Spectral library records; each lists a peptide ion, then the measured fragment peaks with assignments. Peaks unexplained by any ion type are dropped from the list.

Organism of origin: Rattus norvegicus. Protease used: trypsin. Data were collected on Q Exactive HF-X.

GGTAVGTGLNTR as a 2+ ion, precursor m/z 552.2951
216.100: 148 [b3]
259.140: 64 [y2-17]
269.120: 277 [b4-18]
276.170: 18 [y2]
287.130: 195 [b4]
350.690: 32 [y7-18^2+]
358.210: 47 [a5]
368.190: 83 [b5-18]
373.180: 32 [y3-17]
386.200: 28 [b5]
390.210: 35 [y3]
425.210: 17 [b6-18]
486.270: 21 [y4-17]
503.290: 19 [y4]
543.290: 20 [parent-18^2+]
560.310: 142 [y5]
661.360: 146 [y6]
700.380: 98 [y7-18]
701.360: 57 [y7-17]
718.380: 1000 [y7]
799.450: 53 [y8-18]
800.440: 25 [y8-17]
817.450: 381 [y8]
888.490: 85 [y9]
Estimated probability: 0.99

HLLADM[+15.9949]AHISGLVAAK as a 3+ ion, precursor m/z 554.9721
200.140: 106 [y2-18]
201.120: 186 [y2-17]
218.150: 376 [y2]
251.150: 1000 [b2]
289.190: 340 [y3]
346.220: 183 [b3-18]
388.250: 154 [y4]
453.220: 291 [b8^2+]
509.760: 94 [b9^2+]
550.300: 249 [b5]
558.360: 106 [y6]
572.780: 130 [b11-18^2+]
581.790: 312 [b11^2+]
618.340: 81 [y13-64^2+]
638.330: 308 [b12^2+]
645.390: 307 [y7]
650.340: 110 [y13^2+]
674.880: 181 [y14-64^2+]
704.370: 200 [b7-64]
706.890: 79 [y14^2+]
758.480: 248 [y8]
768.370: 177 [b7]
895.530: 384 [y9]
Estimated probability: 0.99

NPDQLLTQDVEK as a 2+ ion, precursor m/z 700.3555
212.100: 319 [b2]
215.140: 60 [LT internal]
244.090: 290 [DQ internal]
258.140: 241 [y2-18]
276.150: 238 [y2]
309.120: 198 [b3-18]
310.100: 340 [b3-17]
327.130: 244 [b3]
345.140: 206 [TQD internal]
375.220: 241 [y3]
438.160: 332 [b4-17]
444.210: 103 [TQDV internal]
454.230: 143 [PDQL internal]
455.180: 272 [b4]
490.250: 272 [y4]
528.290: 92 [y9-18^2+]
551.250: 195 [b5-17]
567.310: 59 [PDQLL internal]
568.270: 172 [b5]
600.300: 78 [y5-18]
601.280: 118 [y5-17]
618.310: 250 [y5]
643.330: 149 [y11^2+]
664.330: 61 [b6-17]
681.360: 86 [b6]
719.360: 1000 [y6]
814.430: 72 [y7-18]
832.440: 944 [y7]
945.530: 501 [y8]
1056.560: 269 [y9-17]
1073.580: 250 [y9]
1188.600: 214 [y10]
Estimated probability: 0.99

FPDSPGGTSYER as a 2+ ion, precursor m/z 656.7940
217.130: 217 [a2]
245.130: 122 [b2]
282.110: 62 [PDS-18 internal]
287.140: 23 [y2-17]
300.120: 406 [PDS internal]
304.160: 29 [y2]
313.150: 26 [PGGT internal]
342.140: 70 [b3-18]
360.160: 152 [b3]
424.700: 26 [y8-18^2+]
429.170: 68 [b4-18]
433.700: 275 [y8^2+]
447.190: 151 [b4]
467.220: 43 [y3]
468.220: 133 [y9-18^2+]
477.220: 127 [y9^2+]
554.250: 51 [y4]
574.250: 72 [y11-18^2+]
583.260: 246 [y11^2+]
648.290: 47 [parent-17^2+]
712.320: 100 [y6]
769.350: 276 [y7]
848.390: 33 [y8-18]
849.360: 49 [y8-17]
866.400: 1000 [y8]
953.430: 455 [y9]
1050.450: 40 [y10-18]
1068.460: 393 [y10]
1165.500: 76 [y11]
Estimated probability: 0.99

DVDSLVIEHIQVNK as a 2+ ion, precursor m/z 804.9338
215.100: 1000 [b2]
261.160: 818 [y2]
298.140: 321 [DSL-18 internal]
316.150: 335 [DSL internal]
330.130: 545 [b3]
399.150: 752 [b4-18]
417.160: 782 [b4]
488.280: 419 [y4]
512.240: 585 [b5-18]
530.250: 430 [b5]
601.370: 272 [y5]
738.430: 533 [y6]
867.480: 461 [y7]
980.560: 960 [y8]
1079.620: 674 [y9]
Estimated probability: 0.99